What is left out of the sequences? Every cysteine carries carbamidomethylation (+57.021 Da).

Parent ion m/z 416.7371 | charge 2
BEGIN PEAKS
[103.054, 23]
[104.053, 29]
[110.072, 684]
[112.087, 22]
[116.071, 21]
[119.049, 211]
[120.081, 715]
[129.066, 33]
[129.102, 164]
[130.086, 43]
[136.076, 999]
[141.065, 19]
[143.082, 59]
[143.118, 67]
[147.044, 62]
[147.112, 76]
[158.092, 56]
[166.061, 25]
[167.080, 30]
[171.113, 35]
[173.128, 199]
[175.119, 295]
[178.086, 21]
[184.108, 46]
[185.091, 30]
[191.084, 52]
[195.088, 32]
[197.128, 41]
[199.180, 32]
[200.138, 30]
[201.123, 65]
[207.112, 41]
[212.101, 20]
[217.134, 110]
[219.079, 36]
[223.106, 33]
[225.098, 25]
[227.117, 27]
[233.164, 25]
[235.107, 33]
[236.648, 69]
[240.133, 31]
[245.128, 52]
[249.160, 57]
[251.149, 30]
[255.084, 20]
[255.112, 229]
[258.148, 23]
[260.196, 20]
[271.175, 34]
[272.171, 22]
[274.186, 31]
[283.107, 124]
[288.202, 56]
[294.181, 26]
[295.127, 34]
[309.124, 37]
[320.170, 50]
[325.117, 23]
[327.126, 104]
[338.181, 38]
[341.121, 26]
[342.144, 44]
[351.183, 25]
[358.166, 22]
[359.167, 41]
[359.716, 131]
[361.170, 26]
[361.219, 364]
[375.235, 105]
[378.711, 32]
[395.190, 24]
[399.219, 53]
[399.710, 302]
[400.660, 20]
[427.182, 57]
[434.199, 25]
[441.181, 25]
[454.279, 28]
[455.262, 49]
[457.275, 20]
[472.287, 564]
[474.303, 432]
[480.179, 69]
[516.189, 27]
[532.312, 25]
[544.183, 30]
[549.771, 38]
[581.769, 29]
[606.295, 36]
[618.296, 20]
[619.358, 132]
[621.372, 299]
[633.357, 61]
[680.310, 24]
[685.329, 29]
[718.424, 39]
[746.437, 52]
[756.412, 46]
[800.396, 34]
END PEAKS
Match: NPFLSVR (prob. 99%)
Modifications: none
Molecular formula: C38H61N11O10
Calculated monoisotopic mass: 831.4603 Da
Explained intensity: 28%
Cleavages seen: 6 of 6
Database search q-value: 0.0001
From protein: ATP-dependent zinc metalloprotease YME1L1 (Yme1l1, O88967)
Precursor neutral mass: 831.460 Da
Residues whose order the peaks leave open: none
Explained peaks:
imm. R-NH3	112.087
imm. F	120.081
y1-NH3	158.092
y1	175.119
a2	184.108
b2	212.101
y2	274.186
b3-NH3	342.144
b3	359.167
y6^2+	359.716
y3	361.219
y4-NH3	457.275
y4	474.303
y5	621.372
y6	718.424
Another precursor seems to contribute: YSLHGSM(ox)DHFPSLR [z=4] - y2 288.202, y3 375.235, y4 472.287, y5 619.358, y6 756.412

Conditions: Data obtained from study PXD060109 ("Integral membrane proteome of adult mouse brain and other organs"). The sample was prepared from Mus musculus. Experimental condition: genotype: wild type; material: spleen; extract: integral membrane fraction (carbonate-extracted); time: adult. Enzymatic digestion was performed using trypsin.